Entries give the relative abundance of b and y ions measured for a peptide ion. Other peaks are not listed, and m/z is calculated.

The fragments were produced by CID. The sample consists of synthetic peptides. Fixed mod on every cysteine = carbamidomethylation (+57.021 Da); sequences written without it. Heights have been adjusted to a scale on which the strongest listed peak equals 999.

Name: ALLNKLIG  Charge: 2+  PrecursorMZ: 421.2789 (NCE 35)
383.763; 999 = b7(2+)
657.429; 759 = y6
653.434; 549 = b6
412.255; 400 = b4
185.128; 260 = b2
544.345; 220 = y5
189.123; 130 = y2
298.213; 90 = b3
329.218; 90 = y6(2+)
327.221; 60 = b6(2+)
385.760; 50 = y7(2+)
540.350; 50 = b5
766.519; 50 = b7
430.302; 30 = y4
272.676; 20 = y5(2+)
302.207; 10 = y3

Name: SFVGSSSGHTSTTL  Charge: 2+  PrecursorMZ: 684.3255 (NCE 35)
567.275; 999 = y12(2+)
1034.475; 849 = y11
618.778; 529 = b13(2+)
803.389; 360 = y8
890.421; 360 = y9
1135.501; 320 = b12
947.422; 280 = b10
652.294; 270 = b7
235.108; 260 = b2
716.357; 250 = y7
1133.543; 250 = y12
334.197; 220 = y3
977.453; 190 = y10
478.230; 170 = b5
846.374; 150 = b9
233.150; 120 = y2
522.277; 120 = y5
565.262; 110 = b6
391.198; 100 = b4
659.336; 100 = y6
421.229; 50 = y4
709.315; 40 = b8
474.215; 30 = b10(2+)
1236.549; 30 = b13
423.691; 20 = b9(2+)
445.714; 10 = y9(2+)
489.230; 10 = y10(2+)

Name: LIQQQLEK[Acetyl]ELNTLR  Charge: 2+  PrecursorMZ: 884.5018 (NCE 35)
503.294; 999 = y4
745.420; 879 = y6
1044.568; 859 = y8
1265.710; 809 = b10
771.418; 739 = y12(2+)
1157.652; 699 = y9
915.526; 659 = y7
616.378; 619 = y5
1152.626; 569 = b9
1023.583; 480 = b8
853.478; 340 = b7
389.251; 330 = y3
1285.711; 330 = y10
1413.770; 330 = y11
724.435; 300 = b6
1379.753; 300 = b11
611.351; 210 = b5
1480.801; 190 = b12
707.388; 180 = y11(2+)
1593.885; 180 = b13
288.203; 100 = y2
355.234; 100 = b3
483.293; 90 = b4
827.960; 60 = y13(2+)
1541.828; 50 = y12
690.380; 40 = b11(2+)
576.817; 30 = b9(2+)
579.330; 30 = y9(2+)
797.446; 10 = b13(2+)

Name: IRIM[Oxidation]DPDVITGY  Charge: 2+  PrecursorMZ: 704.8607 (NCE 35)
1069.571; 999 = b9
585.813; 809 = b10(2+)
956.487; 519 = b8
340.150; 390 = y3
535.289; 280 = b9(2+)
614.324; 250 = b11(2+)
645.339; 240 = b5
453.234; 190 = y4
764.383; 170 = y7
530.312; 110 = b4
1170.619; 110 = b10
857.419; 90 = b7
239.103; 80 = y2
478.747; 80 = b8(2+)
879.409; 50 = y8
1139.529; 40 = y10
1227.640; 40 = b11
270.192; 30 = b2
552.303; 20 = y5

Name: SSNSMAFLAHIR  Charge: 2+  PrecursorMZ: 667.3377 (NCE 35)
827.489; 999 = y7
756.452; 794 = y6
496.299; 602 = y4
425.262; 423 = y3
609.383; 423 = y5
958.529; 423 = y8
580.282; 371 = b11(2+)
1046.472; 192 = b10
1045.561; 179 = y9
623.822; 166 = y11(2+)
1159.604; 166 = y10
578.224; 154 = b6
288.203; 141 = y2
523.284; 115 = y9(2+)
414.248; 90 = y7(2+)
376.146; 77 = b4
507.187; 77 = b5
838.376; 77 = b8
909.413; 77 = b9
523.740; 51 = b10(2+)
289.114; 38 = b3
479.768; 38 = y8(2+)
725.292; 38 = b7